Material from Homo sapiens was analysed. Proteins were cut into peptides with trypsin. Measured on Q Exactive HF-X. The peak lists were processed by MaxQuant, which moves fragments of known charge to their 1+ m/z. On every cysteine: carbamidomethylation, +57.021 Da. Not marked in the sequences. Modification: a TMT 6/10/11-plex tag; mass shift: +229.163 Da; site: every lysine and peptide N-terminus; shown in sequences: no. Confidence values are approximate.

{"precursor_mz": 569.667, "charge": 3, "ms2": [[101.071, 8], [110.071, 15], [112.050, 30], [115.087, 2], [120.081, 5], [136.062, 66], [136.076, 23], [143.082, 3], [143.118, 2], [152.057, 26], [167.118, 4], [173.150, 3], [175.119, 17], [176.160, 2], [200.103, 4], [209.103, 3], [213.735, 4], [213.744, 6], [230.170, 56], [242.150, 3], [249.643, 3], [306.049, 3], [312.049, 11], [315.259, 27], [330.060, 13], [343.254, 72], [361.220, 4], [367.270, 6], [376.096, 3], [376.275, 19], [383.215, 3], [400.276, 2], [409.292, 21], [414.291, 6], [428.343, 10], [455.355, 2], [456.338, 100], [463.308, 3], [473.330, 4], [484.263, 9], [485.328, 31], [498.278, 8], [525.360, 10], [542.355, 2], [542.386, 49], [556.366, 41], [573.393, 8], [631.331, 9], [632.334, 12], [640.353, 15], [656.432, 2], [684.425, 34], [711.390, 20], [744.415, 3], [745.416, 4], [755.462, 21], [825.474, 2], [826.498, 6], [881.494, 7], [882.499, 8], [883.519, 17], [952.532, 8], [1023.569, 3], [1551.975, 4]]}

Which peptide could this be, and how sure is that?
1. LAAAQAAGLAAAHSVR 99%

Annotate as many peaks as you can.
y1 at 175.119, y3 at 361.220, y4 at 498.278, y4^2+ at 249.643, y6 at 640.353, y7 at 711.390, y9 at 881.494, y10 at 952.532, y11 at 1023.569, b1 at 343.254, b2 at 414.291, b3 at 485.328, b4 at 556.366, b5 at 684.425, b6 at 755.462, b7 at 826.498, b8 at 883.519, a1 at 315.259, a5 at 656.432, internal AAG at 200.103, internal AGL at 242.150, Imm-Q at 101.071, Imm-H at 110.071, tag ion at 230.170

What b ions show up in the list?
b1, b2, b3, b4, b5, b6, b7 and b8.

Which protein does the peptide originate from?
Biogenesis of lysosome-related organelles complex 1 subunit 3 (BLOC1S3, Q6QNY0), residues 146 to 161.

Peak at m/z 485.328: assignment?
You are looking at b3 at m/z 485.328, which corresponds to the first 3 residues (LAA), charge 1+.

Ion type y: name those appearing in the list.
y1, y3, y4, y6, y7, y9, y10 and y11.